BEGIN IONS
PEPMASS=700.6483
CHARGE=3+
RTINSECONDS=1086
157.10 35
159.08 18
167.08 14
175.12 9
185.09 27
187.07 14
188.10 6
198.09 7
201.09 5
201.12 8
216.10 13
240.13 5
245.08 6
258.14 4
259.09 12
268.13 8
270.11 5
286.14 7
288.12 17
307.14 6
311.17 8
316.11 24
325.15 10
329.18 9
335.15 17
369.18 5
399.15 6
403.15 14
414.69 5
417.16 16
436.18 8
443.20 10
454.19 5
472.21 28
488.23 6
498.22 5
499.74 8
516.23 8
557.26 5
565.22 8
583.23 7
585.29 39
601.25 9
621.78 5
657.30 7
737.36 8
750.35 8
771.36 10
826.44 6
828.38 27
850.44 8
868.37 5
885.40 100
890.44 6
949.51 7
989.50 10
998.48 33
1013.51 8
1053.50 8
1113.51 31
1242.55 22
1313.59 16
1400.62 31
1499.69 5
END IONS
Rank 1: [+42.0106]-AATGEEVSAEDLGGADLHC[+57.0215]R - 85%; none of these - 15%
Modifications: acetylation on the N-terminus and carbamidomethylation on C19
Theoretical neutral mass: 2098.9226 Da
Precursor mass error: +0.2 ppm
Explained intensity: 80%
Backbone bonds with an ion: 15 of 19
Observed mass: 2098.923 Da
Identified fragments: 885.40 y8, 585.29 y4, 157.10 a2, 998.48 y9, 1400.62 b15, 1113.51 y10, 472.21 b5, 185.09 b2, 828.38 y7, 316.11 int(GEE), 1242.55 y11, 159.08 int(TG), 288.12 int(TGE), 335.15 y2, 417.16 int(TGEE), 1313.59 y12, 167.08 b2-18, 187.07 int(GE), 403.15 int(SAED), 259.09 int(EE), 325.15 b4-18, 443.20 y8^2, 771.36 y6, 601.25 b6, 175.12 y1, 499.74 y9^2, 268.13 b3-18, 750.35 y14^2, 286.14 b3, 657.30 y12^2, 583.23 b6-18, 245.08 int(ED), 454.19 b5-18, 868.37 y8-17, 1499.69 y14, 414.69 y7^2, 621.78 y11^2, 557.26 y10^2, 270.11 int(TGE-18), 201.09 int(AE), 258.14 a3

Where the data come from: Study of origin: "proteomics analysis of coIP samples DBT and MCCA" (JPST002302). This one is from Mus musculus. The sample: treatment: anti-MCCA antibody pull-down. The proteins underwent trypsin digestion. Data were collected with HCD fragmentation on Q Exactive.